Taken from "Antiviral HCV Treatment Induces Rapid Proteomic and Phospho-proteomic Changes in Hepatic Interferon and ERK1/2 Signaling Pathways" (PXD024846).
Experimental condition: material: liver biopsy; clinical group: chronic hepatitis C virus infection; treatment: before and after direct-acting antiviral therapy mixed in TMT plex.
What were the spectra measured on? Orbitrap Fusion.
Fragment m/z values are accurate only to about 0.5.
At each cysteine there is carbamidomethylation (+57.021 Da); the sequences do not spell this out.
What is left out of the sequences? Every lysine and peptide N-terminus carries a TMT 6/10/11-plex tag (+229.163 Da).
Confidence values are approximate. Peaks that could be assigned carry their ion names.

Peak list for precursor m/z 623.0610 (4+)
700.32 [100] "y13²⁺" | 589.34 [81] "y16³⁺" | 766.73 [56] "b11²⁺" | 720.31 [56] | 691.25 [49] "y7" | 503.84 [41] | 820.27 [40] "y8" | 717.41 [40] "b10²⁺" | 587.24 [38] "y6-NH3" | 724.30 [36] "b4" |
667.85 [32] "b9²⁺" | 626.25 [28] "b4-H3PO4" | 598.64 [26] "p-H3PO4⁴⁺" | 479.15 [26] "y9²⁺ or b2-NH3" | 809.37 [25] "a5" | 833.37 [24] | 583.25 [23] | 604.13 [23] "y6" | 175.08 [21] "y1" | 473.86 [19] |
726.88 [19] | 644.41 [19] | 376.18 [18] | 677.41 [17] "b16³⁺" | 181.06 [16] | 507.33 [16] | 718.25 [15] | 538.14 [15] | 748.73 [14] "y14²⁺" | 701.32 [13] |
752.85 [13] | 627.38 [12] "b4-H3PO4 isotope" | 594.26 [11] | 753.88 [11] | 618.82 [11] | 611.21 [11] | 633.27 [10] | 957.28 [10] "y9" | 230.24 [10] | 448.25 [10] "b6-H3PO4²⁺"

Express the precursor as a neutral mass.
First m/z − 1.00728, then × 4: 2488.215 Da.

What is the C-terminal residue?
Arginine (R)

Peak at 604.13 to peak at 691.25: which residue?
Gap of 87.12 observed, consistent with residue mass 87.03 for serine (S).

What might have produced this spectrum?
S(+79.97)VIDLRPEDVVHESGSLGDR, high

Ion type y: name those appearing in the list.
y1, y6, y7, y8, y9, y13, y14 and y16.

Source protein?
Synaptotagmin-like protein 4 (SYTL4, Q96C24), residues 274 to 293.

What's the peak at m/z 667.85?
m/z 667.85 = b9²⁺; the first 9 residues (SVIDLRPED), charge 2+.

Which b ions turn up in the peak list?
b4, b9, b10, b11 and b16.